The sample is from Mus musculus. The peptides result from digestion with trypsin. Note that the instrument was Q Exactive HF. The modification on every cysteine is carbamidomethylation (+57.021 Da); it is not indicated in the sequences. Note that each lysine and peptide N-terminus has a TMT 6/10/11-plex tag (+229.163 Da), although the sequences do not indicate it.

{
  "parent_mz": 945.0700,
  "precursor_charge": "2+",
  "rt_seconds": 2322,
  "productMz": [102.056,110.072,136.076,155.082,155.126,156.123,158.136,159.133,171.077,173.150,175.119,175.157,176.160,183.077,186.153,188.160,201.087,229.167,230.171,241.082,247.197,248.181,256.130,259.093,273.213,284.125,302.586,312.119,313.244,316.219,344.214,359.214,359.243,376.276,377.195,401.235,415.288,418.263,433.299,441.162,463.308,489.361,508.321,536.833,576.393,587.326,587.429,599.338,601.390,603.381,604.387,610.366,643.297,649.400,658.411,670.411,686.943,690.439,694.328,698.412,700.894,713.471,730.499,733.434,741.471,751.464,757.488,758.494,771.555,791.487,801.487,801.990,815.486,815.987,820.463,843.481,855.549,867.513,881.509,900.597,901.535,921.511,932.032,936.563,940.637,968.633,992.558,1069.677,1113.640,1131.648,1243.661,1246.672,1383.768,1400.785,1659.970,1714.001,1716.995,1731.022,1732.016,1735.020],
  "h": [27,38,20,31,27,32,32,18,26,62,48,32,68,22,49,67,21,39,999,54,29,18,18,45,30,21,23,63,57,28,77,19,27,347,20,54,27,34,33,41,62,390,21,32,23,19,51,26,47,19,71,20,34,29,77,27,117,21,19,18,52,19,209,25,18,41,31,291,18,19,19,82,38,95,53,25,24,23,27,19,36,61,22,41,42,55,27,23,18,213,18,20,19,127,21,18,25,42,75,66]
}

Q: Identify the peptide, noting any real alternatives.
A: {"NGKPITSEDIK": "99%"}

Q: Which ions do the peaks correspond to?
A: 102.056: imm(E), 230.171: intact tag, 316.219: a1+, 344.214: b1+, 376.276: y1+, 401.235: b2+, 489.361: y2+, 604.387: y3+, 643.297: int PITSED, 700.894: b9++, 730.499: a3+, 733.434: y4+, 741.471: b3-NH3+, 758.494: b3+, 820.463: y5+, 855.549: b4+, 921.511: y6+, 936.563: precursor-NH3++, 940.637: a5+, 968.633: b5+, 1069.677: b6+, 1113.640: y8-H2O+, 1131.648: y8+, 1400.785: b9+

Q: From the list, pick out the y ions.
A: y1, y2, y3, y4, y5, y6 and y8.

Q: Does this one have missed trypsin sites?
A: Zero missed sites.